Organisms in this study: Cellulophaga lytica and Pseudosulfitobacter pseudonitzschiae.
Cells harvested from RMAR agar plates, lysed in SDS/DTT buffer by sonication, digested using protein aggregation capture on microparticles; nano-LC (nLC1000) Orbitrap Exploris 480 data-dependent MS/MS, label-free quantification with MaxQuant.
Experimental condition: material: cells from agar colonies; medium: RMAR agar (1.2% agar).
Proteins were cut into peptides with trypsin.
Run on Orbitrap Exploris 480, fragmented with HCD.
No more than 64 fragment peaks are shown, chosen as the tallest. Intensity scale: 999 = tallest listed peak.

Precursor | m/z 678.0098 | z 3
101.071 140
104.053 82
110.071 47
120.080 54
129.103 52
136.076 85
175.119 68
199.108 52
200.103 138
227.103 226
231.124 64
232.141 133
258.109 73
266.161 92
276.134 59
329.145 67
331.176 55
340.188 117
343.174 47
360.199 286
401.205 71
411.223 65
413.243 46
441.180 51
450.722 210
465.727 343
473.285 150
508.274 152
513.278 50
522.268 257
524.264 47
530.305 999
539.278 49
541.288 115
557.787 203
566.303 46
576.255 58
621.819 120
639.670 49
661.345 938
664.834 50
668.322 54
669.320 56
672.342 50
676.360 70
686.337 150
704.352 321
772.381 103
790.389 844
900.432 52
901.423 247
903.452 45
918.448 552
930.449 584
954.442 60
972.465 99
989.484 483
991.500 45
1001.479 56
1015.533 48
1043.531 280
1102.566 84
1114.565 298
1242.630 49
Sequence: KHFQYPEIAQEMGIQGR, probability 99%
Chemical formula: C90H138N26O26S; Monoisotopic mass: 2030.9996 Da; Precursor mass error: +3.9 ppm; Intensity explained: 92%; Bonds covered: 14 of 16; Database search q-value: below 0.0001; From protein: TonB family protein (Celly_1880, F0RCK6); Protein positions: 162-178; Organism: Cellulophaga lytica; Order taken from the database: K1-H2, F3-Q4
What each peak is:
175.12,y1 +R
232.14,y2 +G
360.20,y3 +Q
473.29,y4 +I
530.31,y5 +G
661.35,y6 +M
331.18,y6 2+
790.39,y7 +E
918.45,y8 +Q
989.48,y9 +A
1102.57,y10 +I
664.83,y12 2+ +PE
266.16,b2 +KH
541.29,b4 +FQ
704.35,b5 +Y
401.21,b6 2+ +P
930.45,b7 +E
465.73,b7 2+
1043.53,b8 +I
522.27,b8 2+
1114.57,b9 +A
557.79,b9 2+
1242.63,b10 +Q
621.82,b10 2+
686.34,b11 2+ +E
343.17,y3-NH3
513.28,y5-NH3
772.38,y7-H2O
900.43,y8-H2O
901.42,y8-NH3
450.72,y8-H2O 2+
972.47,y9-NH3
524.26,b4-NH3
676.36,a5
1015.53,a8
199.11,PE-CO internal
200.10,AQ internal
227.10,PE internal
258.11,QE internal
276.13,FQ internal
329.15,AQE internal
340.19,PEI internal
411.22,PEIA internal
576.26,HFQY internal
668.32,PEIAQE internal
101.07,imm(Q)
104.05,imm(M)
110.07,imm(H)
120.08,imm(F)
136.08,imm(Y)